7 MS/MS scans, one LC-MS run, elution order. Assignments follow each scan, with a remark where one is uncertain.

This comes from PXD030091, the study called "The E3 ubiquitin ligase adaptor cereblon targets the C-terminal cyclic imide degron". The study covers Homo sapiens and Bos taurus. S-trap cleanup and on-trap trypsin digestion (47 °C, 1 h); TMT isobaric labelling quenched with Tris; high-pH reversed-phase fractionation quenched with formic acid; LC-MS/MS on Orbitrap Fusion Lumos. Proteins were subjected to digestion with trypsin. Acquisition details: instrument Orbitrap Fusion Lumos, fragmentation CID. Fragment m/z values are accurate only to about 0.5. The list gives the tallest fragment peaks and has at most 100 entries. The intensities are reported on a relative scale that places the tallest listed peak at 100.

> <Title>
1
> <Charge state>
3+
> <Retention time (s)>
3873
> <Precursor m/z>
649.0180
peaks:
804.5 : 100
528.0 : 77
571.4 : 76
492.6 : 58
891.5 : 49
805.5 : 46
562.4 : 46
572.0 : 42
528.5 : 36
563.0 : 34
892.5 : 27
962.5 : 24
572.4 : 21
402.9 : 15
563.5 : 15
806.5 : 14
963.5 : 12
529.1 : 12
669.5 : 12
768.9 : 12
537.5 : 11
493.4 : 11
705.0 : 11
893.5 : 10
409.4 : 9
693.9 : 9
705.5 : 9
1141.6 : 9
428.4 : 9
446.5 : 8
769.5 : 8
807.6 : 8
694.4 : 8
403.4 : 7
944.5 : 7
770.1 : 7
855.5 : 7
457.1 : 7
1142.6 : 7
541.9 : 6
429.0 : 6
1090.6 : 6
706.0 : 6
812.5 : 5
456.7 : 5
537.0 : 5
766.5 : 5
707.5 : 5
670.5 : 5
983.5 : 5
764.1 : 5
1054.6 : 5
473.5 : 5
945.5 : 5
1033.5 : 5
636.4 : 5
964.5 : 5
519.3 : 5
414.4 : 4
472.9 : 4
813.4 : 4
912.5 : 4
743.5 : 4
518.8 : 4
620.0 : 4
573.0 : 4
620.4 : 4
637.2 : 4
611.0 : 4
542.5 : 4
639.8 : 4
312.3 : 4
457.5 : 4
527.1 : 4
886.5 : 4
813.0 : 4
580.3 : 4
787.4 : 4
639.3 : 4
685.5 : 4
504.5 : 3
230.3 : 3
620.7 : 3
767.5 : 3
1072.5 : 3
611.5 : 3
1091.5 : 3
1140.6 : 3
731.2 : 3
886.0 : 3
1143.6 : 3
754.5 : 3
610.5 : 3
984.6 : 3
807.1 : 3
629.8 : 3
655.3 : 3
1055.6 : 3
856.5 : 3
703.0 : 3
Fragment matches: 409.4: y3 | 636.4: y5 | 707.5: y6 | 804.5: y7 | 402.9: y7^2 | 891.5: y8 | 446.5: y8^2 | 962.5: y9 | 1033.5: y10 | 1090.6: y11 | 669.5: b4 | 855.5: b5 | 428.4: b5^2 | 912.5: b6 | 983.5: b7 | 492.6: b7^2 | 1054.6: b8 | 528.0: b8^2 | 1141.6: b9 | 571.4: b9^2 | 705.0: b12^2 | 768.9: b13^2 | 812.5: b14^2 | 886.0: b15^2 | 787.4: y7-17 | 562.4: b9-18^2 | 670.5: b4 13C | 805.5: y7 13C | 856.5: b5 13C | 892.5: y8 13C | 963.5: y9 13C | 984.6: b7 13C | 1055.6: b8 13C | 1091.5: y11 13C | 1142.6: b9 13C
Shortlist:
1. K(tmt)PVDWGAASPAVQSFR - 95%
Residues whose order the peaks leave open: K1-D4

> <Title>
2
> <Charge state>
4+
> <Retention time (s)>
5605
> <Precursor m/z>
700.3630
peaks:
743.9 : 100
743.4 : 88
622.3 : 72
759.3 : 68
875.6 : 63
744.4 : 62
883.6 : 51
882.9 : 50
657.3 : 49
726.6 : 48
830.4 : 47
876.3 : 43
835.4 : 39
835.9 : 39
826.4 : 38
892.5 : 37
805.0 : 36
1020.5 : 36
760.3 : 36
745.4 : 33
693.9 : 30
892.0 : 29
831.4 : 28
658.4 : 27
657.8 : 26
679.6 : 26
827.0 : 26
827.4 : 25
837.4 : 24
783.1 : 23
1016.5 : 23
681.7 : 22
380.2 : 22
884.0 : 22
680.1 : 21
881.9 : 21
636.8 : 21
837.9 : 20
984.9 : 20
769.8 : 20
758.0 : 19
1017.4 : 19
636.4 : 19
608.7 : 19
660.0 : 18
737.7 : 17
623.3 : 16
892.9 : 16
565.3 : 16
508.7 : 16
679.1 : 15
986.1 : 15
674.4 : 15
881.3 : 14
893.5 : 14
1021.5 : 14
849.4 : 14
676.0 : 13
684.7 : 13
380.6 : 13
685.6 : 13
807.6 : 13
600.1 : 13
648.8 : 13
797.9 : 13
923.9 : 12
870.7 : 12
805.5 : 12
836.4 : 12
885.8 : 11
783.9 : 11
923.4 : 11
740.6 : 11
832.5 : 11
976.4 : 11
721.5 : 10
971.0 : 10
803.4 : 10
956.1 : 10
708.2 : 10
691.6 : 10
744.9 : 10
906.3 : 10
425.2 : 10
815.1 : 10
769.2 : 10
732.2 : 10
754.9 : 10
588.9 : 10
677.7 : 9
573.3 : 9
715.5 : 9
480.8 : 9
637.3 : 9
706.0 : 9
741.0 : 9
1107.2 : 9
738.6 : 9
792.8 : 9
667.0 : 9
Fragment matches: 565.3: y4 | 622.3: y5 | 759.3: y6 | 830.4: y7 | 1016.5: y8 | 657.3: y11^2 | 693.9: b8^2 | 743.4: b9^2 | 835.4: b11^2 | 892.5: b12^2 | 1020.5: b14^2 | 726.6: b15^3 | 875.6: b19^3 | 623.3: y5 13C | 760.3: y6 13C | 831.4: y7 13C
Shortlist:
1. (tmt)-K(tmt)MEIVD(-h2o)DDVPSLWAHGFQDR - 40%
2. (tmt)-K(tmt)MEIVDD(-h2o)DVPSLWAHGFQDR - 40%
3. (tmt)-K(tmt)MEIVDDD(-h2o)VPSLWAHGFQDR - 5%

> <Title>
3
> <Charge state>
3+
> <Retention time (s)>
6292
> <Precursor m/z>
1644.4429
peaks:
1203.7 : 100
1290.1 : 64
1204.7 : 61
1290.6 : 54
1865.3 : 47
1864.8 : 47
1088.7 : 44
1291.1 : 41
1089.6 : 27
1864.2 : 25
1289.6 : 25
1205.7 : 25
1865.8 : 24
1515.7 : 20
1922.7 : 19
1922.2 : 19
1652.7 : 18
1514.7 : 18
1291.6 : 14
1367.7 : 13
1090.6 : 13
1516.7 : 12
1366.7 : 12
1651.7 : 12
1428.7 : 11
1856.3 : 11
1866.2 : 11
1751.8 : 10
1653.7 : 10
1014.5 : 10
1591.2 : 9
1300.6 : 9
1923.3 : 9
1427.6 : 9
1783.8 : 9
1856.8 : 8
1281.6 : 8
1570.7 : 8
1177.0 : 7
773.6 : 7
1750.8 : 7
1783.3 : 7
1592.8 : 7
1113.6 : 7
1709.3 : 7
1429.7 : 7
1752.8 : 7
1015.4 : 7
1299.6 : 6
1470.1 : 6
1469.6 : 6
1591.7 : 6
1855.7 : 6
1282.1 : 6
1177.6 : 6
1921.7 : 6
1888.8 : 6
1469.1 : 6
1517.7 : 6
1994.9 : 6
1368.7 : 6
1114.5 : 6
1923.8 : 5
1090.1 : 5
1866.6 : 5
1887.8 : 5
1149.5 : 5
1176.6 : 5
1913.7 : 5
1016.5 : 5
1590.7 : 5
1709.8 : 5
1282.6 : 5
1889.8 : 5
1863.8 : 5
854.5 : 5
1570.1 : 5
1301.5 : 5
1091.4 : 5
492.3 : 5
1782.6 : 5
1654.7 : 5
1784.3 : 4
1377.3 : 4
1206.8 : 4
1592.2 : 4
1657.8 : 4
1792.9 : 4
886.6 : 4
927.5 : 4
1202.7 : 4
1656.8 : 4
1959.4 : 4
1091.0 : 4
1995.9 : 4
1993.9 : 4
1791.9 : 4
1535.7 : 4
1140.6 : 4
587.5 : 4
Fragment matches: 492.3: y4 | 1014.5: y8 | 1113.6: y9 | 1299.6: y10 | 1427.6: y12 | 1514.7: y13 | 1651.7: y14 | 1750.8: y15 | 1887.8: y16 | 1290.1: y23^2 | 1469.1: y26^2 | 1864.8: y33^2 | 1922.2: y34^2 | 587.5: b1 | 773.6: b3 | 886.6: b4 | 1088.7: b6 | 1203.7: b7 | 1366.7: b8 | 1791.9: b12 | 1176.6: b17^2 | 1591.2: b25^2 | 1367.7: b21-18^2 | 1015.4: y8 13C | 1089.6: b6 13C | 1114.5: y9 13C | 1204.7: b7 13C | 1515.7: y13 13C | 1792.9: b12 13C | 1888.8: y16 13C
Shortlist:
1. (tmt)-K(tmt)GELSDDYPSLQAMGWDGN(deam)EVGSFHVHSGAWVC(cam)SQFPGYR with an M+1 precursor - 45%
2. (tmt)-K(tmt)GELSDDYPSLQ(deam)AMGWDGNEVGSFHVHSGAWVC(cam)SQFPGYR with an M+1 precursor - 25%
3. (tmt)-K(tmt)GELSDDYPSLQAMGWDGNEVGSFHVHSGAWVC(cam)SQFPGYR with an M+2 precursor - 15%

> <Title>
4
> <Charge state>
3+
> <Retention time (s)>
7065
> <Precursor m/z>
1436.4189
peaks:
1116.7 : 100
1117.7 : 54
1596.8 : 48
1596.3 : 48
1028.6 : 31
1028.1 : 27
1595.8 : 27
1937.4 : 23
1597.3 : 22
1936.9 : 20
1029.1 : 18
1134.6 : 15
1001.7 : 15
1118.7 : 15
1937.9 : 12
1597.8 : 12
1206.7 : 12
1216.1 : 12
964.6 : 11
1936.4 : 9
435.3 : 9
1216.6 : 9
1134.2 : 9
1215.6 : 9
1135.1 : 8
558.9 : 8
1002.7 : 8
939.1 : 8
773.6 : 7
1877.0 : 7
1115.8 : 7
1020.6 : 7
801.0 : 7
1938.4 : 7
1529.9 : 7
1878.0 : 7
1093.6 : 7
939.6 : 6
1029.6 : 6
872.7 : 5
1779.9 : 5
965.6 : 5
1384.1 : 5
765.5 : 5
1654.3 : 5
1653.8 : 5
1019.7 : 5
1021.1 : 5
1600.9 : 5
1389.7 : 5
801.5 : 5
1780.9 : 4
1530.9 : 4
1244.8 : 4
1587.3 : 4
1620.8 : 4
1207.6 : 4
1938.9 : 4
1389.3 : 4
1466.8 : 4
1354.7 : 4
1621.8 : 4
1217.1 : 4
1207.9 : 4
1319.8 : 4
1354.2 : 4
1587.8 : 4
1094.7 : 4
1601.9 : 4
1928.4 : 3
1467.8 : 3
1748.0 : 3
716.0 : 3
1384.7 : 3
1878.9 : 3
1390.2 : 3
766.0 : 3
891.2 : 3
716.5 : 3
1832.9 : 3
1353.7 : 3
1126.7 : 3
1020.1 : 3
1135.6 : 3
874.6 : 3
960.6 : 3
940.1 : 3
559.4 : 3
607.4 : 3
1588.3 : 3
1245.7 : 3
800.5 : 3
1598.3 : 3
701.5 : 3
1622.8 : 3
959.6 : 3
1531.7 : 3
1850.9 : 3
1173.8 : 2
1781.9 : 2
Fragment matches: 435.3: y3 | 607.4: y5 | 964.6: y6 | 1093.6: y7 | 1206.7: y8 | 1319.8: y9 | 1466.8: y10 | 1779.9: y13 | 1028.1: y15^2 | 1134.2: y17^2 | 1215.6: y18^2 | 1353.7: y20^2 | 1389.3: y21^2 | 1595.8: y25^2 | 773.6: b3 | 872.7: b4 | 1001.7: b5 | 1116.7: b6 | 558.9: b6^2 | 1173.8: b7 | 1244.8: b8 | 716.0: b9^2 | 1529.9: b10 | 765.5: b10^2 | 1600.9: b11 | 801.0: b11^2 | 1748.0: b12 | 874.6: b12^2 | 939.1: b13^2 | 1020.6: b14^2 | 1126.7: b16^2 | 1936.4: b28^2 | 965.6: y6 13C | 1002.7: b5 13C | 1094.7: y7 13C | 1117.7: b6 13C | 1207.6: y8 13C | 1245.7: b8 13C | 1467.8: y10 13C | 1530.9: b10 13C | 1601.9: b11 13C | 1780.9: y13 13C
Shortlist:
1. (tmt)-SVK(tmt)VEN(deam)GAWVAFEYPDFQGQQFILEK(tmt)GDYPR with an M+1 precursor - 90%
Residues whose order the peaks leave open: S1-K3, P15-D16, F17-Q18, G19-Q21, G27-D28, Y29-R31

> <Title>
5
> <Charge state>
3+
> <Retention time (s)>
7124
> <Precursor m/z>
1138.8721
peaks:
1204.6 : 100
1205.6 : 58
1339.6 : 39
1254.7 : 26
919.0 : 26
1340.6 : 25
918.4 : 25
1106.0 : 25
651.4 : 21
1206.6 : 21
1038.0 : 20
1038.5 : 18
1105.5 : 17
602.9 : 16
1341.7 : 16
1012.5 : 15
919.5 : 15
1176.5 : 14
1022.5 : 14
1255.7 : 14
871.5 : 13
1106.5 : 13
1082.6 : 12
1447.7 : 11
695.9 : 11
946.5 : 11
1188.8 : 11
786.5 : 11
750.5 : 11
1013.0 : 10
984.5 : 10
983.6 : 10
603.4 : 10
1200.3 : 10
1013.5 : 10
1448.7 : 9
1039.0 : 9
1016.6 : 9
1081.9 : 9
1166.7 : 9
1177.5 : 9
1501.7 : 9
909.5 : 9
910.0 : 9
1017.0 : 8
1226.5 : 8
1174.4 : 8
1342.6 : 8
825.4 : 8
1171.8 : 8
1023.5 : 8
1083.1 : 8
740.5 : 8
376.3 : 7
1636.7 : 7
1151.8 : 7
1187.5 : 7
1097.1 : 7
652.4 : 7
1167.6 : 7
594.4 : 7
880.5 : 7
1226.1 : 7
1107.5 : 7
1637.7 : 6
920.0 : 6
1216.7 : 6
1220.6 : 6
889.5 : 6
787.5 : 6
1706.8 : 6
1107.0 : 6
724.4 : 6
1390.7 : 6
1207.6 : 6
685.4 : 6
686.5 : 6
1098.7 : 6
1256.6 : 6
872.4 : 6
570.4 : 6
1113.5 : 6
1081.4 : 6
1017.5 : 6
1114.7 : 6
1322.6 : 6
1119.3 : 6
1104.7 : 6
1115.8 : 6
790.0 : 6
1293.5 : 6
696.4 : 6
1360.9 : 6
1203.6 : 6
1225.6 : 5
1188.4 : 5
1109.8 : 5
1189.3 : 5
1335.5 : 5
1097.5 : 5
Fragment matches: 376.3: y1 | 594.4: y3 | 651.4: y4 | 750.5: y5 | 1204.6: y9 | 602.9: y9^2 | 1390.7: y10 | 695.9: y10^2 | 1447.7: y11 | 724.4: y11^2 | 790.0: y12^2 | 825.4: y13^2 | 889.5: y14^2 | 1038.0: y17^2 | 786.5: b4 | 1176.5: b7 | 1339.6: b8 | 1636.7: b11 | 1012.5: b15^2 | 1105.5: b16^2 | 1225.6: y20-18^2 | 1322.6: b8-17 | 909.5: b13-18^2 | 918.4: b13^2 or a5 | 652.4: y4 13C | 787.5: b4 13C | 1177.5: b7 13C | 1205.6: y9 13C | 1340.6: b8 13C | 1448.7: y11 13C | 1637.7: b11 13C
Shortlist:
1. (tmt)-QWEIC(cam)DDYPSLQAMGWPNNEVGSMK(tmt) with an M+1 precursor - 90%
Residues whose order the peaks leave open: Q1-I4, C5-D7, P9-L11, P17-E20, S23-M24

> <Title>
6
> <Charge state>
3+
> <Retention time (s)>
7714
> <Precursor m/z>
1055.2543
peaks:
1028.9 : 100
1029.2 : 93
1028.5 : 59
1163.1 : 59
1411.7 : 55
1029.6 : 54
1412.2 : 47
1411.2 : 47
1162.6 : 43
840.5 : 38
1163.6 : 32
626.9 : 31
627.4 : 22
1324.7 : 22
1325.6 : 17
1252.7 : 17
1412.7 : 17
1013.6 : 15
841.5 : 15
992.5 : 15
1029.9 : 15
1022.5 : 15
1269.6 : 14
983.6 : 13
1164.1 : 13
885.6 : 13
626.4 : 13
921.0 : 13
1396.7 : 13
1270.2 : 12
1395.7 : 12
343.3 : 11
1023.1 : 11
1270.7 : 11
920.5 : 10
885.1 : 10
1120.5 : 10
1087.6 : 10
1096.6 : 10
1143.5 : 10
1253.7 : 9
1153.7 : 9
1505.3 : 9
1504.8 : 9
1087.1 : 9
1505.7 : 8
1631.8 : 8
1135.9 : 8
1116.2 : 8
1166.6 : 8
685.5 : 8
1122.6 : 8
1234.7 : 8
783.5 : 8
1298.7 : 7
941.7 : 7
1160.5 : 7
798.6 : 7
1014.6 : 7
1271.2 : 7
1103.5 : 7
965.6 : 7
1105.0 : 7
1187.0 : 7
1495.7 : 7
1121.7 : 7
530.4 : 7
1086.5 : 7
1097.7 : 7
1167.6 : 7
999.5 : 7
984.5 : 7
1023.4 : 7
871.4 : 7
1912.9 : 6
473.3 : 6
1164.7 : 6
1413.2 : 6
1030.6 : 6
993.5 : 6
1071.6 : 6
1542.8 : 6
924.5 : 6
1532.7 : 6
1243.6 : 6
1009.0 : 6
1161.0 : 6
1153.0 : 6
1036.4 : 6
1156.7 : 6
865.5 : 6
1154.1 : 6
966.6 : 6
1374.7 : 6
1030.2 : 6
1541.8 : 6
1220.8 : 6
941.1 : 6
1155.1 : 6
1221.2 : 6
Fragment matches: 783.5: y5 | 983.6: y7 | 1096.6: y8 | 1252.7: y10 | 626.9: y10^2 | 1541.8: y13 | 1163.1: y21^2 | 1269.6: y23^2 | 1411.7: y26^2 | 343.3: b1 | 626.4: b4 | 840.5: b6 | 1234.7: b10 | 865.5: y6-17 | 1153.7: y21-18^2 | 1022.5: y18^2 or a8 | 841.5: b6 13C | 984.5: y7 13C | 1097.7: y8 13C | 1253.7: y10 13C | 1542.8: y13 13C
Shortlist:
1. (tmt)-IPADVDPLAITSSLSSDGVLTVN(-nh3)GPRK(tmt) - 35%

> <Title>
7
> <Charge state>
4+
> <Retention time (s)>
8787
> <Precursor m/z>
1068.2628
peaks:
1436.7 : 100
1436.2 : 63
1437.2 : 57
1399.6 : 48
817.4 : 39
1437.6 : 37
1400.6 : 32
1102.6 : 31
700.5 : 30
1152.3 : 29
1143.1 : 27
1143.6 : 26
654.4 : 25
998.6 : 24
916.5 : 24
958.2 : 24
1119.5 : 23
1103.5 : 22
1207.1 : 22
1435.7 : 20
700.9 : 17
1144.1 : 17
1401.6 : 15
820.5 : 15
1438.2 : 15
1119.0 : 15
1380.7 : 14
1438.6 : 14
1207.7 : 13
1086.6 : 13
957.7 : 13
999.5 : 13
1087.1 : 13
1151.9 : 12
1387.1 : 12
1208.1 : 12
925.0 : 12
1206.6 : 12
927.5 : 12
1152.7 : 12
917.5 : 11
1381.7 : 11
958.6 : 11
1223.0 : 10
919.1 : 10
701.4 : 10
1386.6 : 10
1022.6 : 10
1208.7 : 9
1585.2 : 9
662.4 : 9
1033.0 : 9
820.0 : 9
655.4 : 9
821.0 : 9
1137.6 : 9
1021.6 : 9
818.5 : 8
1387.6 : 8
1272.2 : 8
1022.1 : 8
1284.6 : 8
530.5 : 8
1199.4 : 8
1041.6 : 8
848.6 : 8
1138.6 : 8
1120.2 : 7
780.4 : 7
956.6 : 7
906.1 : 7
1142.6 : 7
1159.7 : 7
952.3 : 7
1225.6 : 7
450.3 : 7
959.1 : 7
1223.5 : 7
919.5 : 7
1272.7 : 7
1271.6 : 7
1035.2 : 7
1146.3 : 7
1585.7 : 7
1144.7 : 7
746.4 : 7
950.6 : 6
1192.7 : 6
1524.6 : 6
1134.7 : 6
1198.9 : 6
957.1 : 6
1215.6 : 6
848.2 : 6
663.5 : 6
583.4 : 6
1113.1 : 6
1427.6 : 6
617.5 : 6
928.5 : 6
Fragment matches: 450.3: y3 | 654.4: y5 | 817.4: y6 | 916.5: y7 | 1102.6: y8 | 1215.6: y9 | 1399.6: y11 | 700.5: y11^2 | 1134.7: b8 | 820.0: b10^2 | 848.6: b11^2 | 906.1: b12^2 | 956.6: b13^2 | 1022.1: b14^2 | 1086.6: b15^2 | 1143.1: b16^2 | 1207.1: b17^2 | 1386.6: b20^2 | 1436.7: b21^2 | 1585.2: b24^2 | 655.4: y5 13C | 818.5: y6 13C | 917.5: y7 13C | 1103.5: y8 13C | 1400.6: y11 13C
Shortlist:
1. (tmt)-LC(cam)LFEGANFK(tmt)GN(deam)TMEIQEDDVPSLWVYGFC(cam)DR - 55%
2. (tmt)-LC(cam)LFEGAN(deam)FK(tmt)GNTMEIQEDDVPSLWVYGFC(cam)DR - 15%